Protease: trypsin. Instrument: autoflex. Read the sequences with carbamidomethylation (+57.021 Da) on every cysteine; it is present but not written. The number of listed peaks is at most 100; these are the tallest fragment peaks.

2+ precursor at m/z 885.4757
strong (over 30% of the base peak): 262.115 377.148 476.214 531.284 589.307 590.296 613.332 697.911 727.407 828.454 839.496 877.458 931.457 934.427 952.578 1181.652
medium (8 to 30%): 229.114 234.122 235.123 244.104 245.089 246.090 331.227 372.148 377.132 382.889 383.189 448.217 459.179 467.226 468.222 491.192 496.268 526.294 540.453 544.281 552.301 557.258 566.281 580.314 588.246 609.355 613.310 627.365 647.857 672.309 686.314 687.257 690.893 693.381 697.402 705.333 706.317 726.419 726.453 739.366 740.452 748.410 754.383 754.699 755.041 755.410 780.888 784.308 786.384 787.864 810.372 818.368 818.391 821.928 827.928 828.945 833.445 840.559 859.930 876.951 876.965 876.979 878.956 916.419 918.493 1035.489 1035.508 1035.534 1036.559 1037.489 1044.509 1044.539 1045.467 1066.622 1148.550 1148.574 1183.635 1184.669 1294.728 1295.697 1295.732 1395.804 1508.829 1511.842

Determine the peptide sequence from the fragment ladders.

Precursor neutral mass is 1768.937 Da (m/z 885.4757, charge state 2+).

Series: y; read from: C-terminus; start: water plus a proton (19.018):
y? 526.294: +507.276 = a gap that this step does not resolve
y? 613.332: +87.038 = S
y? 726.419: +113.087 = L/I
y? 839.496: +113.077 = L/I
y? 952.578: +113.082 = L/I
y? 1066.622: +114.044 = N
y? 1181.652: +115.030 = D
y? 1294.728: +113.076 = L/I
y? 1508.829: +214.101 = perhaps D + V (order unknown)
From: last y ion; to: whole peptide (MH+); difference: 261.12 = perhaps F + N (order unknown)

Stepping through the b ions from the N-terminus, beginning from a proton (1.007):
b2 262.115: +261.108 = perhaps F + N (order unknown)
b3 377.148: +115.033 = D
b4 476.214: +99.066 = V
b5 589.307: +113.093 = L/I
b7 818.368: +229.061 = perhaps D + N (order unknown)
b8 931.457: +113.089 = L/I
b9 1044.539: +113.082 = L/I

Partial sequence: <gap 261.108>DVLDNLLLS<gap 507.276>. I and L are not distinguished.

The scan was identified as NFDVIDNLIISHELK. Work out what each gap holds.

- NF: calculated 261.111, observed 261.108
- HELK: calculated 507.281, observed 507.276
Peptide mass: 1768.936 Da (calculated).

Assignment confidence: 0.99
Assigned peaks: [(234.122, "a2"), (244.104, "b2-H2O"), (245.089, "b2-NH3"), (262.115, "b2"), (377.148, "b3"), (448.217, "a4"), (459.179, "b4-NH3"), (467.226, "int. ISHE"), (476.214, "b4"), (526.294, "y4"), (589.307, "b5"), (613.332, "y5"), (686.314, "b6-H2O"), (697.402, "y12 2+"), (726.419, "y6"), (818.368, "b7"), (828.454, "y14 2+"), (839.496, "y7"), (876.965, "precursor-NH3 2+"), (931.457, "b8"), (952.578, "y8"), (1044.539, "b9"), (1066.622, "y9"), (1181.652, "y10"), (1294.728, "y11"), (1295.732, "y11 M+1"), (1508.829, "y13")]